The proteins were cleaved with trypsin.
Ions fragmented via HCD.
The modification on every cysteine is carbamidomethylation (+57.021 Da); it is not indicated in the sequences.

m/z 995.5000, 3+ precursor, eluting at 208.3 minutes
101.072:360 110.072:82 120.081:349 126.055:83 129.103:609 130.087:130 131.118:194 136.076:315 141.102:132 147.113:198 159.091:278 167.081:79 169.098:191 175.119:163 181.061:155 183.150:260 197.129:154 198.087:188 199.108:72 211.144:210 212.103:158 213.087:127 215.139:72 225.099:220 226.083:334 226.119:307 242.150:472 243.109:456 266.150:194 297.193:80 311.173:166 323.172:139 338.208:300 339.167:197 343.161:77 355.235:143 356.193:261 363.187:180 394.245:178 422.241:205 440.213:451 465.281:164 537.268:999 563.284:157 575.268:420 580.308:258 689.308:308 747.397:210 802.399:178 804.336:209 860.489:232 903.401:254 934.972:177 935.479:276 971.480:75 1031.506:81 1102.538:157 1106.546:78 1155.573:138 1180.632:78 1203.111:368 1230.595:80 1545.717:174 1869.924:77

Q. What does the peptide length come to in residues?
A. 27 amino acid residues.

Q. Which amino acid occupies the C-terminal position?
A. Lysine (K).

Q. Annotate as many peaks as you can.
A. 537.27 PPAGVD internal, 129.10 y1-H2O, 440.21 PAGVD internal, 575.27 y5, 1203.11 y22(2+), 101.07 imm Q, 689.31 y6, 226.12 PAG internal, 338.21 b3, 159.09 imm W, 935.48 y16(2+) M+1, 356.19 LQN internal, 580.31 b5, 903.40 y8, 804.34 y7, 422.24 PPAGV internal, 147.11 y1, 266.15 PPA internal, 363.19 y3, 934.97 y16(2+), 1545.72 y13, 1102.54 y10, 563.28 b5-NH3, 197.13 a2, 355.24 LLQ internal, 323.17 PPAG internal, 130.09 y1-NH3, 1031.51 y9, 1230.60 y11, 343.16 AGVD internal

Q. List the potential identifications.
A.
#1 [Gln->pyro-Glu]-QLLQNPPAGVDPIIWEQAKVDNPDSEK (prob. 90%)